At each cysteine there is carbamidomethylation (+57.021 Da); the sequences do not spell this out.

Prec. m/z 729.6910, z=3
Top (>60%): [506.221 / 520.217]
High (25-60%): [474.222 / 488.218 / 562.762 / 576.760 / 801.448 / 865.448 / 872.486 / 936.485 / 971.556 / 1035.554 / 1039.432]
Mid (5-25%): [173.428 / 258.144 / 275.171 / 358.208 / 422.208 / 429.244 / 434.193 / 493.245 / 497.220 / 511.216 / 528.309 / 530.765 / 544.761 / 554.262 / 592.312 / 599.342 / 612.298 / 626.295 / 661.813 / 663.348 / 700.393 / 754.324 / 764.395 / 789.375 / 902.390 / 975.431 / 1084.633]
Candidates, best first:
  SGLSDHTM[Oxidation]GHLVATTAVAM[Oxidation]GAK (prob. 99%)
Modifications: oxidation on M8 and oxidation on M19; Precursor error: +2.4 ppm; Cleavages seen: 11 of 21; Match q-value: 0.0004; Protein: Pseudaminic acid synthase (pseI, D5RFF8); Protein positions: 366-387; Neutral mass: 2186.051 Da; Order not fixed by the main ion series: S1-L3, S4-H10, G20-K22
Marked peaks: 258.14 -> b3, 275.17 -> y3, 358.21 -> y4-CH4SO, 422.21 -> y4, 429.24 -> y5-CH4SO, 493.25 -> y5, 511.22 -> b10-H2O(2+), 520.22 -> b10(2+), 576.76 -> b11(2+), 592.31 -> y6, 626.30 -> b12(2+), 661.81 -> b13(2+), 663.35 -> y7, 764.40 -> y8, 789.38 -> b16-H2O(2+), 801.45 -> y9-CH4SO, 865.45 -> y9, 872.49 -> y10-CH4SO, 936.49 -> y10, 971.56 -> y11-CH4SO, 975.43 -> b10-CH4SO, 1035.55 -> y11, 1039.43 -> b10, 1084.63 -> y12-CH4SO

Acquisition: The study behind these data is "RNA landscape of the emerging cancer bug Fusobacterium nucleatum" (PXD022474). Sample: Fusobacterium nucleatum subsp. nucleatum ATCC 23726. The sample: strain: ATCC 23726. Proteins were proteolysed with trypsin. The instrument was Orbitrap Fusion, and the fragmentation method was HCD.